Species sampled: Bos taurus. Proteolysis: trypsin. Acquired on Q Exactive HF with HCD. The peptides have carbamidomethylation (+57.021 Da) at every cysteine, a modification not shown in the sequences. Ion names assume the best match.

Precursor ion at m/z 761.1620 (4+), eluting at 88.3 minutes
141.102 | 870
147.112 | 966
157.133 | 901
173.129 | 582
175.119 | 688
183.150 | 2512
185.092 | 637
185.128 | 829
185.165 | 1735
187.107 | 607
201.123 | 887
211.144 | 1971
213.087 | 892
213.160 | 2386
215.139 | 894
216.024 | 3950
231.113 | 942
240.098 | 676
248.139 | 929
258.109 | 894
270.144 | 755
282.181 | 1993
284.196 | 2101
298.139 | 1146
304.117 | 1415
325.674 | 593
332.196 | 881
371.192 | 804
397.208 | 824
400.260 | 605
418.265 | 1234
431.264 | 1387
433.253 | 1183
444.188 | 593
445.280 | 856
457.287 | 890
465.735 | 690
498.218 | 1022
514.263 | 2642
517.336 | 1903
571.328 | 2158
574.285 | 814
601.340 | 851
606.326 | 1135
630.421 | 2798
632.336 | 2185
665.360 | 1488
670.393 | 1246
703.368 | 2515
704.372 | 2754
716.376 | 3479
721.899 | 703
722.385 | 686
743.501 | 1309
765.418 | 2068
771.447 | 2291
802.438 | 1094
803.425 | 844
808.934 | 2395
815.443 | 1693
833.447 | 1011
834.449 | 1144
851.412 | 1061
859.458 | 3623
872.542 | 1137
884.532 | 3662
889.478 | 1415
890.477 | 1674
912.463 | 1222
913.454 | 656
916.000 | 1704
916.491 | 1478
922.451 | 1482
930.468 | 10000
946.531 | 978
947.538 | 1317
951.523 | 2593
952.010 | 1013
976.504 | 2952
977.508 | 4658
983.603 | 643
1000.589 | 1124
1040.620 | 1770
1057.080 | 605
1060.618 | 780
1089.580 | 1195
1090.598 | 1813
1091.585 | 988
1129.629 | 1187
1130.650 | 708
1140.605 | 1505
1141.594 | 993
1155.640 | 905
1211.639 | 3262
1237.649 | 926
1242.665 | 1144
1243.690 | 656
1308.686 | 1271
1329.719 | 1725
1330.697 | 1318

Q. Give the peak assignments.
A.
147.11 → y1 +K
400.26 → y3 +PR
457.29 → y4 +G
571.33 → y5 +N
670.39 → y6 +V
771.45 → y7 +T
884.53 → y8 +L
983.60 → y9 +V
1040.62 → y10 +G
1155.64 → y11 +D
1242.67 → y12 +S
1329.72 → y13 +S
665.36 → y13²⁺
721.90 → y14²⁺ +L
765.42 → y15²⁺ +S
808.93 → y16²⁺ +S
859.46 → y17²⁺ +T
916.00 → y18²⁺ +I
951.52 → y19²⁺ +A
433.25 → b3 +YRI
601.34 → b5 +PA
716.38 → b6 +D
815.44 → b7 +V
930.47 → b8 +D
465.74 → b8²⁺
514.26 → b9²⁺ +P
1140.61 → b10 +L
1211.64 → b11 +A
606.33 → b11²⁺
912.46 → b8-H2O
913.45 → b8-NH3
157.13 → LA-CO internal
173.13 → SL-CO internal
183.15 → IP-CO internal
185.09 → DP-CO internal
185.13 → LA internal
201.12 → SL internal
211.14 → IP internal
213.09 → DP internal
215.14 → IT internal
282.18 → IPA internal
397.21 → IPAD internal
498.22 → PADVD internal

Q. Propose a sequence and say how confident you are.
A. YRIPADVDPLAITSSLSSDGVLTVNGPRK 99%
Apparently also in the isolation window: VLAFLSSVAGDALTR/2 at m/z 760.43, with y1 175.12, b2 213.16, b3 284.20, b4 431.26, y6 632.34, y8 802.44, y9 889.48, y10 976.50